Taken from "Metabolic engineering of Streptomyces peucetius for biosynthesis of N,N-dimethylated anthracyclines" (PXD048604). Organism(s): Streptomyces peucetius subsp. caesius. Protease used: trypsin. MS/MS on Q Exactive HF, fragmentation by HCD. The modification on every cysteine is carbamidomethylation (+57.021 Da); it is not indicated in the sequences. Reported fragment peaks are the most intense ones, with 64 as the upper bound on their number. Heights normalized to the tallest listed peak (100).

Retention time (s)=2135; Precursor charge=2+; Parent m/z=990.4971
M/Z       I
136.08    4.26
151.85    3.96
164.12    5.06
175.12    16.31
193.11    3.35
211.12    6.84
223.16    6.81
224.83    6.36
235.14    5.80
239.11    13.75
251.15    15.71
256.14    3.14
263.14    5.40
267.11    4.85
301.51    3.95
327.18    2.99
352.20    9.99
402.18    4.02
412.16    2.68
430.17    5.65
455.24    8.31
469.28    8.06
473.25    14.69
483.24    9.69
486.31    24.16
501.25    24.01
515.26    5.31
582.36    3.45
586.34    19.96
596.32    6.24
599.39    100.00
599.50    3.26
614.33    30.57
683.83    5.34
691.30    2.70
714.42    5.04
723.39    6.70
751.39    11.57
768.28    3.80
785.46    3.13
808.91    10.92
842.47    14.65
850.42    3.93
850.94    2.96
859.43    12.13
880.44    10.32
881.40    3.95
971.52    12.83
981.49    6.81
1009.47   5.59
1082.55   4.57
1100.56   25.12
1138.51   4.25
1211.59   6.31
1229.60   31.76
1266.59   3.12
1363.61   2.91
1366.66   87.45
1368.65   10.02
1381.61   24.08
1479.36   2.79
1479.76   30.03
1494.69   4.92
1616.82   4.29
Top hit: VYTHLHEEEGADLPTIR (confident)
Elemental formula: C87H134N24O29
Precursor error: +2.4 ppm
Share of listed intensity explained: 90%
Bonds covered: 13 of 16
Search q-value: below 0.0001
Protein: YbjN domain-containing protein (OGH68_19580, A0ABY6I9Q7)
Residues: 109-125
Species: Streptomyces peucetius
Neutral mass: 1978.980 Da
Residues whose order the peaks leave open: V1-Y2, P14-I16
Fragment ions: {"immonium Y": 136.08, "y1": 175.12, "internal TH-CO": 211.12, "internal HL-CO": 223.16, "a2": 235.14, "internal TH": 239.11, "internal HL": 251.15, "b2": 263.14, "internal HE": 267.11, "internal THL": 352.20, "internal YTH": 402.18, "y4-NH3": 469.28, "a4": 473.25, "b4-H2O": 483.24, "y4": 486.31, "b4": 501.25, "internal YTHL": 515.26, "y5-NH3": 582.36, "a5": 586.34, "b5-H2O": 596.32, "y5": 599.39, "b5": 614.33, "y12^2": 683.83, "b12^2": 691.30, "y6": 714.42, "a6": 723.39, "b6": 751.39, "y7": 785.46, "y14^2": 808.91, "y8": 842.47, "y15-H2O^2": 850.42, "y15^2": 859.43, "b7": 880.44, "y9": 971.52, "parent-H2O^2": 981.49, "b8": 1009.47, "y10-H2O": 1082.55, "y10": 1100.56, "b9": 1138.51, "y11-H2O": 1211.59, "y11": 1229.60, "b11": 1266.59, "b12-H2O": 1363.61, "y12": 1366.66, "b12": 1381.61, "y13": 1479.76, "b13": 1494.69, "y14": 1616.82}